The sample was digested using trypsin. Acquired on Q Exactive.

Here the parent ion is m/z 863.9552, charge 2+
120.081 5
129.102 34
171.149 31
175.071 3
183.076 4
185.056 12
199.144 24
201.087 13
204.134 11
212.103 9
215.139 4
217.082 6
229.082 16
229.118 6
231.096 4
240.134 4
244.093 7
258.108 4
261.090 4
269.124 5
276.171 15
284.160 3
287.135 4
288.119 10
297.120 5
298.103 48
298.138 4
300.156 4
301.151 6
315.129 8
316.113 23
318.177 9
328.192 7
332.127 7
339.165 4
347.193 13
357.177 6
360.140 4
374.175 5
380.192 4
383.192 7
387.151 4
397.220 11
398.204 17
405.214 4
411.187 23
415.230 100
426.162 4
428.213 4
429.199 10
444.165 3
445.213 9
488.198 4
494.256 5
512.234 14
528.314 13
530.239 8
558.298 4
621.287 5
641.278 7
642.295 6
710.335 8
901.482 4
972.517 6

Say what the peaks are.
mz,ion
204.134,y2 +GK
318.177,y3 +N
415.230,y4 +P
528.314,y5 +I
901.482,y8 +MEI
972.517,y9 +A
199.144,b2 +VV
129.102,y1-H2O
301.151,y3-NH3
397.220,y4-H2O
398.204,y4-NH3
171.149,a2
269.124,int PNG
297.120,int EAN-H2O
300.156,int VEA
315.129,int EAN
332.127,int AME
339.165,int NEL-H2O
357.177,int NEL
374.175,int MEI
428.213,int ANEL
445.213,int ELAM

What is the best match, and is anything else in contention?
#1 VVEANELAMEIIPNGK	confident

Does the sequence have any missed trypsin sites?
Missed cleavages: none.

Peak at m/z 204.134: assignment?
The m/z 204.134 peak is y2, meaning the last 2 residues (GK), charge 1+.